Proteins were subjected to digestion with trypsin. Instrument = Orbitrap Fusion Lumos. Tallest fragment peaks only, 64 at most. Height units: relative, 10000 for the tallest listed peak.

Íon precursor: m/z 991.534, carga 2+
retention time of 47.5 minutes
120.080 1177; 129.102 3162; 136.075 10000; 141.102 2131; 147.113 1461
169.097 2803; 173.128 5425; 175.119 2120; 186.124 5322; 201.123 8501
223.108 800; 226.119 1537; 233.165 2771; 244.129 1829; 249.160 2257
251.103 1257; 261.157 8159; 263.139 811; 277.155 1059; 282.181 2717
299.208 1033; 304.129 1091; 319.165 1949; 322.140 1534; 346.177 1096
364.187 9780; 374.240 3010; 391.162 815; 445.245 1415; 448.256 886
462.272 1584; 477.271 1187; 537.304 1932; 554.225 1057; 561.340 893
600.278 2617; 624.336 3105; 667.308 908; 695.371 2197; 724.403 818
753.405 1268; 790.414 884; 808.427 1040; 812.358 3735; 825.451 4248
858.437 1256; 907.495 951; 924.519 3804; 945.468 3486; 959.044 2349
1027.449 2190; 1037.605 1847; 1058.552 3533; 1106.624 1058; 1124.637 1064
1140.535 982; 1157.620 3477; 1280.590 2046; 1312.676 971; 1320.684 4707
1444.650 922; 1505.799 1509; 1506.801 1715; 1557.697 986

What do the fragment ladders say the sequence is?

Since the precursor at m/z 991.534 has charge 2+, its neutral mass is 1981.053 Da.

The y series goes from the C-terminus, and its starting value is water plus a proton (19.018):
y1 147.113: +128.095 = K
y2 261.157: +114.044 = N
y3 374.240: +113.083 = L/I
y4 537.304: +163.064 = Y
y5 624.336: +87.032 = S
y6 695.371: +71.035 = A
y7 858.437: +163.066 = Y
y8 945.468: +87.031 = S
y9 1058.552: +113.084 = L/I
y10 1157.620: +99.068 = V
y11 1320.684: +163.064 = Y
y12 1505.799: +185.115 = K(+57.02)
The last y ion falls 476.26 short of MH+, which corresponds to an unassigned stretch

Reading from the N-terminal end, the b series starts at a proton (1.007):
b2 201.123: +200.116 = a gap, perhaps L/I + S, or T + V
b3 364.187: +163.064 = Y
b4 477.271: +113.084 = L/I
b(n) 825.451: +348.180 = an unassigned stretch
b(n) 924.519: +99.068 = V
b(n) 1037.605: +113.086 = L/I
b(n) 1124.637: +87.032 = S

Sequence with mass gaps: [200.116]YLK(+57.02)YVLSYASYLNK. Leu and Ile weigh the same, so both are written L.

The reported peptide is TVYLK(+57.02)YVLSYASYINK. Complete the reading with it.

200.116: TV, 200.116 by calculation
Whole peptide: calculated 1981.056 Da, measured 1981.053.

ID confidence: good, 90%
Ions assigned: 147.11 is y1, 261.16 is y2, 374.24 is y3, 537.30 is y4, 624.34 is y5, 695.37 is y6, 858.44 is y7, 945.47 is y8, 1058.55 is y9, 1157.62 is y10, 1320.68 is y11, 1505.80 is y12, 753.41 is y12++, 201.12 is b2, 364.19 is b3, 477.27 is b4, 825.45 is b6, 924.52 is b7, 1037.61 is b8, 1124.64 is b9, 129.10 is y1-H2O, 244.13 is y2-NH3, 346.18 is b3-H2O, 808.43 is b6-NH3, 907.50 is b7-NH3, 1106.62 is b9-H2O, 173.13 is a2, 223.11 is SY-CO internal, 249.16 is YL-CO internal, 251.10 is SY internal, 263.14 is VY internal, 277.16 is YL internal, 299.21 is LK(+57.02) internal, 304.13 is SYA-H2O internal, 322.14 is SYA internal, 448.26 is K(+57.02)YV internal, 462.27 is YLK(+57.02) internal, 561.34 is VYLK(+57.02) internal, 136.08 is immonium Y, 1506.80 is y12 13C